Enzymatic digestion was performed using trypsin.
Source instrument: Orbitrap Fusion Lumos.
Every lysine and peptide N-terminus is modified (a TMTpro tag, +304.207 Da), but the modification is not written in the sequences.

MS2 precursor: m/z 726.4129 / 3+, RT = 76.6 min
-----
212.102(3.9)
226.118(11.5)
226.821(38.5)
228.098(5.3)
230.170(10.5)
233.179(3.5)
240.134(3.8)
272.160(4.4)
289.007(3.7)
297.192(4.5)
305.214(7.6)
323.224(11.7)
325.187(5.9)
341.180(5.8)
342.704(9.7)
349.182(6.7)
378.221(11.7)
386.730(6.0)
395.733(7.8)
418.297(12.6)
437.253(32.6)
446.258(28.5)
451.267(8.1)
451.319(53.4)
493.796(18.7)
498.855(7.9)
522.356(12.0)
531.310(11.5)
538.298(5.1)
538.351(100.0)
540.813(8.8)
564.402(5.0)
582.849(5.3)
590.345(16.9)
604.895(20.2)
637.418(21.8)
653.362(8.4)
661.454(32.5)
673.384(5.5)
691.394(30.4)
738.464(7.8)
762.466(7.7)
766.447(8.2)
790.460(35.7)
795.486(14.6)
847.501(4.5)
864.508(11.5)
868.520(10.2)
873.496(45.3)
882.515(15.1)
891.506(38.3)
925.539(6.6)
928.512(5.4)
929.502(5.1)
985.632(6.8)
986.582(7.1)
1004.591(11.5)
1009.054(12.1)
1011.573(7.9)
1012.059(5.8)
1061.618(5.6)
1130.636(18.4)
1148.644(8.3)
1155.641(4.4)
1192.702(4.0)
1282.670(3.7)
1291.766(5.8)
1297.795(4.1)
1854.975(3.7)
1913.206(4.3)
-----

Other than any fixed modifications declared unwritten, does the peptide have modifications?
No, there is none to report.

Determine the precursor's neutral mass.
It comes to 2176.217 Da, via (m/z − 1.00728) × 3.

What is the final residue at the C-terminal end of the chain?
K (lysine).

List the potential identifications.
* IGDTVTIGSFSGTVSK [high, 99%]

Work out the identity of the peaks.
272.160 (internal-TIG), 305.214 (cleaved tag), 418.297 (b1+), 451.319 (y1+), 538.351 (y2+), 590.345 (b3+), 637.418 (y3+), 673.384 (b4-H2O+), 691.394 (b4+), 738.464 (y4+), 762.466 (a5+), 790.460 (b5+), 795.486 (y5+), 864.508 (y6-H2O+), 873.496 (b6-H2O+), 882.515 (y6+), 891.506 (b6+), 986.582 (b7-H2O+), 1004.591 (b7+), 1011.573 (y7-H2O+), 1061.618 (b8+), 1130.636 (b9-H2O+), 1148.644 (b9+)